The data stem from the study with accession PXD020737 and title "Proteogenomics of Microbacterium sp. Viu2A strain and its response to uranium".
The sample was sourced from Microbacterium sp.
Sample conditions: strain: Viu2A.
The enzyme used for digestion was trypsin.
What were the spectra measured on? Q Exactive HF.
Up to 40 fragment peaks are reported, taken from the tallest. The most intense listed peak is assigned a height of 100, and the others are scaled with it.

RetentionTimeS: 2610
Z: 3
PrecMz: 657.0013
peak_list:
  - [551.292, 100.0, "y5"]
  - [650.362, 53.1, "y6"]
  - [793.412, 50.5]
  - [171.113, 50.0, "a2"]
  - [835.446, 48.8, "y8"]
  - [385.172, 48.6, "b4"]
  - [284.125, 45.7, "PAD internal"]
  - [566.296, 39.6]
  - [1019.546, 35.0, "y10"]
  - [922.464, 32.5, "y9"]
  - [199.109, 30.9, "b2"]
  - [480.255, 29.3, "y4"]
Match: TPADPRPSQPSNAVAAYAR (confidence 90%)
Chemical formula: C84H133N27O28
Calculated monoisotopic mass: 1967.9813 Da
Bond coverage: 8 of 18
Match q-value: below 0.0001
Order not fixed by the main ion series: T1-P2, A3-D4, P5-Q9, N12-A13, A16-R19